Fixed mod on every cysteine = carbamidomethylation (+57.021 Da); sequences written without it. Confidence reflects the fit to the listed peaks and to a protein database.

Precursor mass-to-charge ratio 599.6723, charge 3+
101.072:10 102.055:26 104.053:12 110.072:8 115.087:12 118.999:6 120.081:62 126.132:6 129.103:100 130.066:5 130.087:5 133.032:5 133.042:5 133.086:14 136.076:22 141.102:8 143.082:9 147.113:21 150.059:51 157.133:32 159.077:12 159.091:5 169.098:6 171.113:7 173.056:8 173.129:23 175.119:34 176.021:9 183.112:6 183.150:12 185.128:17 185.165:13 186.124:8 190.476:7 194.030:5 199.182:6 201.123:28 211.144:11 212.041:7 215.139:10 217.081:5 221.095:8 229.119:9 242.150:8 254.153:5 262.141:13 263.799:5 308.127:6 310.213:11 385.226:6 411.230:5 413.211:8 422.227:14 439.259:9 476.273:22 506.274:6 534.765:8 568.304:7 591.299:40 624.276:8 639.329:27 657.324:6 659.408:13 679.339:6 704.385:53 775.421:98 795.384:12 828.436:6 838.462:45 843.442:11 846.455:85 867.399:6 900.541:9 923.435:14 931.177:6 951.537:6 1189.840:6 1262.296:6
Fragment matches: y1-H2O 129.103 | y7 775.421 | y8 846.455 | y6 704.385 | b8 838.462 | y5 591.299 | imm E 102.055 | y4 476.273 | y1 147.113 | y2 262.141 | internal PLV 310.213 | internal PLVE 439.259 | b2-NH3 183.112 | y1-NH3 130.087
Proposed peptides:
1. AKPLVEEALAALDTLDK, very high
Modifications: none
Mass error: +1.1 ppm
Taxon: Trypanosoma brucei
Order taken from the database: A1-A8, T14-L15

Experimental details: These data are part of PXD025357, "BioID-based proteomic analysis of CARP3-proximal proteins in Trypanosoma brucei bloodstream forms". Source species: Trypanosoma brucei. Recorded for this sample: material: cells; time: bloodstream form. The protein sample was treated with trypsin for digestion. Acquisition instrument: Q Exactive. Fragment m/z values are singly charged equivalents where a charge could be assigned, and as recorded otherwise.